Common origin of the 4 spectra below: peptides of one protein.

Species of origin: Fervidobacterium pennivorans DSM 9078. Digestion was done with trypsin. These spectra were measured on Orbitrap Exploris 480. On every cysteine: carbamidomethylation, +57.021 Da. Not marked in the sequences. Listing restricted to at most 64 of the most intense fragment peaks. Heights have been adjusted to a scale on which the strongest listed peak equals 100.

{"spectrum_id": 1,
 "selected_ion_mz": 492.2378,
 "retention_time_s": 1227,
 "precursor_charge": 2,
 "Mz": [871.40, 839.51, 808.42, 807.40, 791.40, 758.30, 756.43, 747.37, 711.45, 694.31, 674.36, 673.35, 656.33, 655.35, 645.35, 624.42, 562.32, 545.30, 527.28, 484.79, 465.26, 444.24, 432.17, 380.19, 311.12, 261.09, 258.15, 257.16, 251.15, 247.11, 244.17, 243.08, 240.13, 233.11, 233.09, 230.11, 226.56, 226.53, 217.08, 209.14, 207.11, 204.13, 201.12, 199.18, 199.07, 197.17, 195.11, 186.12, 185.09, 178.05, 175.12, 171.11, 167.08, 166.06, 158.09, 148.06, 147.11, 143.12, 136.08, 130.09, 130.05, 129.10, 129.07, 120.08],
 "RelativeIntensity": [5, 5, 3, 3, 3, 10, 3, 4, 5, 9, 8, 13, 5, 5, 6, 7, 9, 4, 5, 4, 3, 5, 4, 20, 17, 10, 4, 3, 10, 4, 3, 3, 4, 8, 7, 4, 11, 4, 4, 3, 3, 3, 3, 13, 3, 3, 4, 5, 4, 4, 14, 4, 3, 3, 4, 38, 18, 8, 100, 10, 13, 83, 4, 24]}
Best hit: KISDTQYE, 95%
Fragment annotation: 130.05 -> y1-H2O; 136.08 -> Y immonium; 148.06 -> y1; 311.12 -> y2; 432.17 -> internal SDTQ; 444.24 -> b4; 527.28 -> b5-H2O; 545.30 -> b5; 645.35 -> a6; 655.35 -> b6-H2O; 656.33 -> b6-NH3; 673.35 -> b6

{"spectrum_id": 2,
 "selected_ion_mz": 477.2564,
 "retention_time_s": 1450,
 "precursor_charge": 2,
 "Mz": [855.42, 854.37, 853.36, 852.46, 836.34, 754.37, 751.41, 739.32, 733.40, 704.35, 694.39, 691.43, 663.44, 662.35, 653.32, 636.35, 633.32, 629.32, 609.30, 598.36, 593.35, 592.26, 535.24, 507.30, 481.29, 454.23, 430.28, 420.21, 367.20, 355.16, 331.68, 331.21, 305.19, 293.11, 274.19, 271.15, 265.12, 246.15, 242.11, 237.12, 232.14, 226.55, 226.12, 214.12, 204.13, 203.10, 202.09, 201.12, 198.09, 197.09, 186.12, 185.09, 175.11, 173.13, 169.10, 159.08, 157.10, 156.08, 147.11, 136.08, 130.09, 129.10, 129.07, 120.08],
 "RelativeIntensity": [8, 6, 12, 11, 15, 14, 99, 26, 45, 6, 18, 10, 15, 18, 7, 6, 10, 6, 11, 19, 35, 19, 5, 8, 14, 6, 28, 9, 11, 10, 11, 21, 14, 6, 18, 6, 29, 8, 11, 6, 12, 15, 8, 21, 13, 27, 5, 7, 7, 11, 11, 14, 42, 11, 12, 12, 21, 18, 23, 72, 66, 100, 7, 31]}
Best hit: TTGTYVVGR, 99%
Fragment annotation: 136.08 -> Y immonium; 175.11 -> a2; 185.09 -> b2-H2O; 203.10 -> b2; 232.14 -> y2; 242.11 -> b3-H2O; 331.21 -> y3; 367.20 -> y7-H2O++; 430.28 -> y4; 593.35 -> y5; 694.39 -> y6; 733.40 -> y7-H2O; 751.41 -> y7; 852.46 -> y8

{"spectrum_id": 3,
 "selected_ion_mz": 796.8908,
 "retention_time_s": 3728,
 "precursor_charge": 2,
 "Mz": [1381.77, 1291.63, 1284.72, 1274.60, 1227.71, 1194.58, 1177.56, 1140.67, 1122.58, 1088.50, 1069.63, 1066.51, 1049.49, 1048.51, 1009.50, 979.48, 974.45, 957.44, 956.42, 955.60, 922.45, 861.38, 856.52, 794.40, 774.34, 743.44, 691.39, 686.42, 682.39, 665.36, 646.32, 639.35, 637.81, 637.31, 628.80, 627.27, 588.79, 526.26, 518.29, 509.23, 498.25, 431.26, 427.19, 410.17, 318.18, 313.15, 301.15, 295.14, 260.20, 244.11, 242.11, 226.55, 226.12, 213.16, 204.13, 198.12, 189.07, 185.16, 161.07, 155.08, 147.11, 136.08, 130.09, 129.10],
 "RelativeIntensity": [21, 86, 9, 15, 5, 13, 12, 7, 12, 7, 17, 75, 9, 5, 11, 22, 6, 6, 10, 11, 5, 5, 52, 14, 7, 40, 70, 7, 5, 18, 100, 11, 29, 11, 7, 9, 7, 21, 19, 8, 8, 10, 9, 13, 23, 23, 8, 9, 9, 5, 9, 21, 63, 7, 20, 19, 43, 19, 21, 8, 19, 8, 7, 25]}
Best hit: GMIPQSGQEFSLNGK, 99%
Fragment annotation: 129.10 -> y1-H2O; 130.09 -> y1-NH3; 147.11 -> y1; 161.07 -> a2; 189.07 -> b2; 198.12 -> internal PQ-CO; 204.13 -> y2; 226.12 -> internal PQ; 295.14 -> internal PQS-H2O; 301.15 -> y3-NH3; 313.15 -> internal PQS; 318.18 -> y3; 431.26 -> y4; 518.29 -> y5; 588.79 -> y11-H2O++; 627.27 -> internal PQSGQE; 637.31 -> y12-H2O++; 637.81 -> y12-NH3++; 646.32 -> y12++; 665.36 -> y6; 794.40 -> y7; 979.48 -> y9; 1048.51 -> y10-H2O; 1049.49 -> y10-NH3; 1066.51 -> y10; 1177.56 -> y11-NH3; 1194.58 -> y11; 1274.60 -> y12-NH3; 1291.63 -> y12

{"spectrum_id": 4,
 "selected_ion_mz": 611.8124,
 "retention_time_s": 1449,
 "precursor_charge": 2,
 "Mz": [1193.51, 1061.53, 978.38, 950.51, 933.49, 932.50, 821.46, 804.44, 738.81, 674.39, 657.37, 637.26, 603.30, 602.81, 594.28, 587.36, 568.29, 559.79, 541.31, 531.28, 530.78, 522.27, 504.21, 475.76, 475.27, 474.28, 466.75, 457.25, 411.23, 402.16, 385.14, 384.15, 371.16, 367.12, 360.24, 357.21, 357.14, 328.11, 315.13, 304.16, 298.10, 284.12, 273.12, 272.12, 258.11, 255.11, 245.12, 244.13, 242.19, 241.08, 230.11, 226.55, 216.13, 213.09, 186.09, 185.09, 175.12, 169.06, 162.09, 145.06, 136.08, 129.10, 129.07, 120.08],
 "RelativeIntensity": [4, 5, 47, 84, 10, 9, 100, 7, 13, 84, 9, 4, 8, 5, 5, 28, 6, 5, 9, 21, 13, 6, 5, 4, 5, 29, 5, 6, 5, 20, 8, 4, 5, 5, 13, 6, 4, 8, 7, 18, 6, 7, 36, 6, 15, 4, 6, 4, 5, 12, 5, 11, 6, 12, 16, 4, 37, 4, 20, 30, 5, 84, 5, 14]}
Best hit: SGQEFSLNGKR, 99%
Fragment annotation: 120.08 -> F immonium; 145.06 -> b2; 175.12 -> y1; 186.09 -> internal GQ; 230.11 -> internal QE-CO; 245.12 -> a3; 255.11 -> b3-H2O; 258.11 -> internal QE; 273.12 -> b3; 315.13 -> internal GQE; 360.24 -> y3; 384.15 -> b4-H2O; 385.14 -> b4-NH3; 402.16 -> b4; 411.23 -> y7++; 457.25 -> y4-NH3; 466.75 -> y8-H2O++; 474.28 -> y4; 475.76 -> y8++; 530.78 -> y9-H2O++; 531.28 -> y9-NH3++; 559.79 -> y10-NH3++; 568.29 -> y10++; 587.36 -> y5; 602.81 -> parent-H2O++; 603.30 -> parent-NH3++; 657.37 -> y6-NH3; 674.39 -> y6; 804.44 -> y7-NH3; 821.46 -> y7; 932.50 -> y8-H2O; 933.49 -> y8-NH3; 950.51 -> y8; 1061.53 -> y9-NH3

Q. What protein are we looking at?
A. PDZ domain-containing protein (Ferpe_0387, H9UAI4).

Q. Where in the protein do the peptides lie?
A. GMIPQSGQEFSLNGK (71-85), SGQEFSLNGKR (76-86), KISDTQYE (215-222), TTGTYVVGR (495-503).

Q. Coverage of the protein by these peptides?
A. 5%, that is 33 of 643 residues.